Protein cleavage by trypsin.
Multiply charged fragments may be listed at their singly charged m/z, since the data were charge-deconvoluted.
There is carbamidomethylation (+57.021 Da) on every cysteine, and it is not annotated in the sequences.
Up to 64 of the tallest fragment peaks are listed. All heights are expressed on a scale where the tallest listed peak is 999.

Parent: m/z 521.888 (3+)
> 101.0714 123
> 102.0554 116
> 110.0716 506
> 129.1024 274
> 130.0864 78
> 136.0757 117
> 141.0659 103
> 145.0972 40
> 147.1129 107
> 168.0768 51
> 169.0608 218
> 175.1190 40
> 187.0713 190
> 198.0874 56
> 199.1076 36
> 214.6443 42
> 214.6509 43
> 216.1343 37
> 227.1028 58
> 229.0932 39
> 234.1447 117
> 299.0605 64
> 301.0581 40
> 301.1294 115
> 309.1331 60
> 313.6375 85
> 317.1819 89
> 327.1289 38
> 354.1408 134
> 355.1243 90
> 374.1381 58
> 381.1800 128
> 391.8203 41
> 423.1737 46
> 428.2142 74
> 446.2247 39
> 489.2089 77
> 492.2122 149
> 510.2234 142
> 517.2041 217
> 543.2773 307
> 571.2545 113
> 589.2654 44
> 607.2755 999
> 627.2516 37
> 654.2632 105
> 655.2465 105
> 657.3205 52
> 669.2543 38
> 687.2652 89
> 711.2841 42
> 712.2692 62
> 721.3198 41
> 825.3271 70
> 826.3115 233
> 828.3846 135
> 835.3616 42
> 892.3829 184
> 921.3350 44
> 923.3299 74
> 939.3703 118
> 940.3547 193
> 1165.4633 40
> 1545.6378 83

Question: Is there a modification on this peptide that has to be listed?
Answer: Yes - oxidation on M12.

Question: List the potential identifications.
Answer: QGGEYHGNNPEM(ox)SK
Certainty: very high
Not ruled out: -

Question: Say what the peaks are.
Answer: 101.0714 [a1] | 102.0554 [immonium E] | 110.0716 [immonium H] | 129.1024 [y1-H2O] | 130.0864 [y1-NH3] | 136.0757 [immonium Y] | 147.1129 [y1] | 168.0768 [b2-H2O] | 169.0608 [b2-NH3] | 187.0713 [internal-GE] | 199.1076 [internal-PE-CO] | 216.1343 [y2-H2O] | 227.1028 [internal-PE] | 229.0932 [internal-NN] | 234.1447 [y2] | 301.1294 [internal-YH] | 309.1331 [internal-HGN] | 317.1819 [y3-CH4SO] | 354.1408 [b4-H2O] | 355.1243 [b4-NH3] | 374.1381 [internal-PEM(ox)] | 381.1800 [y3] | 423.1737 [internal-HGNN] | 446.2247 [y4-CH4SO] | 492.2122 [y4-H2O] | 510.2234 [y4] | 517.2041 [b5-H2O] | 543.2773 [y5-CH4SO] | 589.2654 [y5-H2O] | 607.2755 [y5] | 654.2632 [b6-H2O] | 655.2465 [b6-NH3] | 657.3205 [y6-CH4SO] | 711.2841 [b7-H2O] | 712.2692 [b7-NH3] | 721.3198 [y6] | 825.3271 [b8-H2O] | 826.3115 [b8-NH3] | 828.3846 [y8-CH4SO] | 835.3616 [y7] | 892.3829 [y8] | 939.3703 [b9-H2O] | 940.3547 [b9-NH3] | 1165.4633 [b11-H2O]

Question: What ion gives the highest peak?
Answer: m/z 607.2755 is assigned as y5, that is, the last 5 residues (PEMSK), charge 1+.

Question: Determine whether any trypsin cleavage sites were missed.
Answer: Count: 0.

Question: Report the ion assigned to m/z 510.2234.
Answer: mz=510.2234; ion=y4; description=the last 4 residues (EMSK), charge 1+

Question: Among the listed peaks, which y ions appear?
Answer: y1, y2, y3, y4, y5, y6, y7 and y8.